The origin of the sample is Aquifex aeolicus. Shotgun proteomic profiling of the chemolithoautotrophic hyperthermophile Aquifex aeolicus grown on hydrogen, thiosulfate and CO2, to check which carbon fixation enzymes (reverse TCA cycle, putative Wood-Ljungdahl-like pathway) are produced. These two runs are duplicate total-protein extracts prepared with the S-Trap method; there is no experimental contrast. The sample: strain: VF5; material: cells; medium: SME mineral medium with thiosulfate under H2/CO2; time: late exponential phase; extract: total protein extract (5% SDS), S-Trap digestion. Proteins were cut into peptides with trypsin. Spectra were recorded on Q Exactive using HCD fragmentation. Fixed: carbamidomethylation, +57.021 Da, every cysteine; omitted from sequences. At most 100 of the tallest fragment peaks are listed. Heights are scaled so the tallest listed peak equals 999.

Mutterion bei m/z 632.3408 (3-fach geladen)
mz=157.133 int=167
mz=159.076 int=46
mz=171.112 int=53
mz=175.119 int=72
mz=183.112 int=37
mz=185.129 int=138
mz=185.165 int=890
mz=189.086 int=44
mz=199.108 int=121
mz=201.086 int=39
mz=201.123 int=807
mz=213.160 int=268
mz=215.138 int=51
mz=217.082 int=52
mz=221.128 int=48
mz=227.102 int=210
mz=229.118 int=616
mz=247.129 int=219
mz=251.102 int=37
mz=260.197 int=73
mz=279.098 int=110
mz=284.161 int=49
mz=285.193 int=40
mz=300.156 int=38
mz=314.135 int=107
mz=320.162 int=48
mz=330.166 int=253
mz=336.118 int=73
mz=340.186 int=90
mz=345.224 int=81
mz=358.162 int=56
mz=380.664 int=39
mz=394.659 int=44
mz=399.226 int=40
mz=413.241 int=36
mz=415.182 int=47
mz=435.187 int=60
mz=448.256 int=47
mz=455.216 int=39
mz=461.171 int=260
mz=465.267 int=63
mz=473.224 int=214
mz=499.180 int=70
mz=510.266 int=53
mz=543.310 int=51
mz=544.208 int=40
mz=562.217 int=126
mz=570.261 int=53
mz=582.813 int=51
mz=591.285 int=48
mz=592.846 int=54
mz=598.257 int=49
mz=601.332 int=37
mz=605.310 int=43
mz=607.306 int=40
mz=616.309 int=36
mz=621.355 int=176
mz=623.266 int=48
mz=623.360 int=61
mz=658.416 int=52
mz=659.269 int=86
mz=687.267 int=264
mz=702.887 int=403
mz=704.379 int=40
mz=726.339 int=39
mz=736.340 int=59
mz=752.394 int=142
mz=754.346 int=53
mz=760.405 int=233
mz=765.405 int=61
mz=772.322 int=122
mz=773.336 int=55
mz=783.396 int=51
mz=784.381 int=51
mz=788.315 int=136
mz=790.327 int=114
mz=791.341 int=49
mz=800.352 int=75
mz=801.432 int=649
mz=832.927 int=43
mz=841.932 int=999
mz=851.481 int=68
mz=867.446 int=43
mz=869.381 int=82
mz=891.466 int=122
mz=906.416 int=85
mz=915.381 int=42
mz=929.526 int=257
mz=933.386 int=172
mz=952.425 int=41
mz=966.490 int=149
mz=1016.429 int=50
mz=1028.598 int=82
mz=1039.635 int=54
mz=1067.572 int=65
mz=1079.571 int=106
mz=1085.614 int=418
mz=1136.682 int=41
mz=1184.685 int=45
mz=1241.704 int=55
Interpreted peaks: 171.112 (int GL) | 175.119 (y1) | 185.165 (a2) | 213.160 (b2) | 251.102 (int YD-28) | 279.098 (int YD) | 285.193 (int GVK) | 300.156 (int EGL) | 320.162 (int YGV) | 336.118 (int DYG) | 345.224 (y3) | 435.187 (int DYGV) | 465.267 (y8^2+) | 499.180 (int YDYG) | 543.310 (y10^2+) | 592.846 (y11^2+) | 605.310 (y5) | 621.355 (y12^2+) | 702.887 (y13^2+) | 704.379 (y6) | 760.405 (y14^2+) | 801.432 (y7) | 832.927 (y15-18^2+) | 841.932 (y15^2+) | 891.466 (y16^2+) | 929.526 (y8) | 966.490 (b9) | 1028.598 (y9) | 1085.614 (y10) | 1184.685 (y11) | 1241.704 (y12)
Match: LVYDYGVGVKPVMEGLR
Certainty: near certain, 99%
Calculated mass: 1894.0023 Da
Share of listed intensity explained: 45%
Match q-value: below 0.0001
Species: Aquifex aeolicus
Residues whose order the peaks leave open: M13-E14, G15-L16
Likely co-fragmented peptide: DITPTDM[Oxidation]PELD [z=2] - 229.118 (b2) | 247.129 (y2) | 330.166 (b3) | 473.224 (y4) | 790.327 (b7) | 933.386 (y8) | 1016.429 (b9)